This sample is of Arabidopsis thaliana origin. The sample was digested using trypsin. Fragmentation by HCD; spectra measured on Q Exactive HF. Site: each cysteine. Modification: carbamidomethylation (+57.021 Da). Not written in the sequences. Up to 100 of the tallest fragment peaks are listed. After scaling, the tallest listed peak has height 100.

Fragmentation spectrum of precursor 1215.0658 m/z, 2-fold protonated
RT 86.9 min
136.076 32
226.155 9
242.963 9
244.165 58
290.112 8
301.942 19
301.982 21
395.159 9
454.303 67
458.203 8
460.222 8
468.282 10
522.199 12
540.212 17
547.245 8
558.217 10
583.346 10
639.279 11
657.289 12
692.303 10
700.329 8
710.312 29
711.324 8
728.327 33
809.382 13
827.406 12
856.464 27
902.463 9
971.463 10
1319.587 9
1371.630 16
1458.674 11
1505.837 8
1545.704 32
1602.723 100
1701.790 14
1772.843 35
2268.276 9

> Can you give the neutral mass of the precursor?
From (m/z − 1.00728) × 2 we get 2428.117 Da.

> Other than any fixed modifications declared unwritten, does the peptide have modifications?
The answer is no.

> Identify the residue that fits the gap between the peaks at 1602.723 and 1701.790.
Here the gap is 99.067, a match for valine (V) with its residue mass of 99.068.

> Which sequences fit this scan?
GSYSYVAVGSSGDDLDAMAEPLPK, 0.99

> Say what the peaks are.
Y immonium 136.076
y(2)-H2O 226.155
y(2) 244.165
b(3)-H2O 290.112
b(4) 395.159
y(4) 454.303
b(5)-H2O 540.212
b(5) 558.217
y(5) 583.346
b(6)-H2O 639.279
b(6) 657.289
a(7) 700.329
b(7)-H2O 710.312
b(7) 728.327
b(8)-H2O 809.382
b(8) 827.406
y(8) 856.464
b(10) 971.463
y(13) 1371.630
y(14) 1458.674
y(15) 1545.704
y(16) 1602.723
y(17) 1701.790
y(18) 1772.843

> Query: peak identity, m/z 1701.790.
m/z 1701.790 represents y(17), namely the last 17 residues (VGSSGDDLDAMAEPLPK), charge 1+.

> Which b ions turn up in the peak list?
b4, b5, b6, b7, b8 and b10.